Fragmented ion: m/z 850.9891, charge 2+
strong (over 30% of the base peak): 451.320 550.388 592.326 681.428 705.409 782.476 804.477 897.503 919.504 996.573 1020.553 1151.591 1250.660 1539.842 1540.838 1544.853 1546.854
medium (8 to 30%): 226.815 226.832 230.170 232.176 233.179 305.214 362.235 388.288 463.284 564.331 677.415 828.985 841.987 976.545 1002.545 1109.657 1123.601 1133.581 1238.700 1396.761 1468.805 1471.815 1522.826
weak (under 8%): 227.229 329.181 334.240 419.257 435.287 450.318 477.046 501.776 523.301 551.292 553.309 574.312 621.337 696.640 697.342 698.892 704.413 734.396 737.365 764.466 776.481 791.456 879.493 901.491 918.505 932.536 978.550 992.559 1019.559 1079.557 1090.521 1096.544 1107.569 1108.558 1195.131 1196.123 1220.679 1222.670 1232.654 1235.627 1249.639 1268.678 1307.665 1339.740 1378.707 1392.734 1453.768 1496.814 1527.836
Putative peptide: [+304.2071]-GTEIVDTMVK[+304.2071] (prob. 0.99)
Mods: a TMTpro tag on the N-terminus and a TMTpro tag on K10; Molecular formula: C62[13C]14H131N13[15N]4O23S; Calculated monoisotopic mass: 1699.9676 Da; Matched intensity: 65%; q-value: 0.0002; Source protein: Putative methyl accepting chemotaxis protein (Bd1340, Q6MNB9); Protein positions: 157-166; Species: Bdellovibrio bacteriovorus; Residues the ladder does not order: none
Labelled peaks: 305.21 = intact tag, 334.24 = a1, 362.24 = b1, 435.29 = a2, 451.32 = y1, 463.28 = b2, 550.39 = y2, 564.33 = a3, 574.31 = b3-H2O, 592.33 = b3, 677.42 = a4, 681.43 = y3, 705.41 = b4, 764.47 = y4-H2O, 776.48 = a5, 782.48 = y4, 804.48 = b5, 841.99 = precursor-H2O++, 879.49 = y5-H2O, 897.50 = y5, 901.49 = b6-H2O, 919.50 = b6, 992.56 = a7, 996.57 = y6, 1002.55 = b7-H2O, 1020.55 = b7, 1109.66 = y7, 1123.60 = a8, 1133.58 = b8-H2O, 1151.59 = b8, 1220.68 = y8-H2O, 1222.67 = a9, 1232.65 = b9-H2O, 1238.70 = y8, 1250.66 = b9, 1339.74 = y9

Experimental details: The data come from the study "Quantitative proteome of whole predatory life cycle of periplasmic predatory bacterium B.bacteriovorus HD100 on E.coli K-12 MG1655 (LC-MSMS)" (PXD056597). Sample source (organism): Bdellovibrio bacteriovorus HD100. Recorded for this sample: strain: HD100 and K-12 MG1655; material: cell pellet; genotype: wild type; medium: Ca/HEPES buffer. The sample was digested using trypsin. Spectra were acquired on Orbitrap Fusion Lumos.